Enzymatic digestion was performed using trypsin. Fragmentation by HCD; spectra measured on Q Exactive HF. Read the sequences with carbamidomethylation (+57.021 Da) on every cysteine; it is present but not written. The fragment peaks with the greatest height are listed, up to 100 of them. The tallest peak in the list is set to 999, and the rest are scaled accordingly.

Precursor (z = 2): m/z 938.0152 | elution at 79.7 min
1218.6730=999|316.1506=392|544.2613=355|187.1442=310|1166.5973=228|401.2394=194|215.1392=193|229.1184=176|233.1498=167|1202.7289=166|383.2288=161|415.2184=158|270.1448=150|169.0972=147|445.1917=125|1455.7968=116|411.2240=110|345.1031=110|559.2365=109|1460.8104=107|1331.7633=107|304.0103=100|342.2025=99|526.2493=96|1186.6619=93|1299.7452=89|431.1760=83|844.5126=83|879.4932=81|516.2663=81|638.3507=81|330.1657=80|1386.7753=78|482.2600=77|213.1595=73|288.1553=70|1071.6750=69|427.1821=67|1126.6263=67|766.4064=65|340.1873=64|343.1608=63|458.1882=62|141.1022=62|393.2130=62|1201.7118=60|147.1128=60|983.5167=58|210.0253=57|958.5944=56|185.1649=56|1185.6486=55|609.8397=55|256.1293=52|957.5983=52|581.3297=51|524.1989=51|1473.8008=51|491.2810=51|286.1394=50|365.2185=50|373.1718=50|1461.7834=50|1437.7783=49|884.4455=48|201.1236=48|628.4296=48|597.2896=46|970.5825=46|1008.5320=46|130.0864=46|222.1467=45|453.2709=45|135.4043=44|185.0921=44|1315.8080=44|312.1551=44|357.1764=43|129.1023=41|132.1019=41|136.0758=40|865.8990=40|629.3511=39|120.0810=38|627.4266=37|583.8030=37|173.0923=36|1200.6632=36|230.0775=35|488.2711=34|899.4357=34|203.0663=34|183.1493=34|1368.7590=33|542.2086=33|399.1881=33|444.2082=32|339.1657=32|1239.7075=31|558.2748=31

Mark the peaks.
y11	1218.6730
b3	316.1506
b5	544.2613
b4	415.2184
y13	1460.8104
y12	1331.7633
internal IVE	342.2025
b5-H2O	526.2493
y8	879.4932
a5	516.2663
y6	638.3507
a3	288.1553
y7	766.4064
internal EIP	340.1873
y1	147.1128
y11²⁺	609.8397
internal PLELQ	581.3297
y5	491.2810
y2-NH3	201.1236
y9	1008.5320
y1-NH3	130.0864
internal EIPL	453.2709
y1-H2O	129.1023
imm. F	120.0810
y11-H2O	1200.6632
b2	203.0663

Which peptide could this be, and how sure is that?
SDIVEIPLELQFSSVAK
Confidence: 99%

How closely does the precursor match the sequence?
The mass error is +6.5 ppm, as the calculated m/z is 938.0091.

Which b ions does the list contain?
b2, b3, b4 and b5.

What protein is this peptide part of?
Serine/threonine-protein kinase 31 (STK31, Q9BXU1), residues 125 to 141.